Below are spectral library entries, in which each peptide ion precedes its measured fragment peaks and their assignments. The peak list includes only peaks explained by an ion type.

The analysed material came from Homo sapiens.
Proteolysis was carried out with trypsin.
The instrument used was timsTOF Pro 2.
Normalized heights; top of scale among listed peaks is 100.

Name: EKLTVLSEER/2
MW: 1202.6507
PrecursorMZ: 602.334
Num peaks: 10
371.223 6 b(3)
433.202 10 y(3)
464.751 8 y(8)-H2O^2
472.272 7 b(4)
503.203 6 y(4)-NH3
520.233 17 y(4)
633.311 32 y(5)
732.387 49 y(6)
833.435 78 y(7)
946.518 100 y(8)
Confidence in the match: 0.99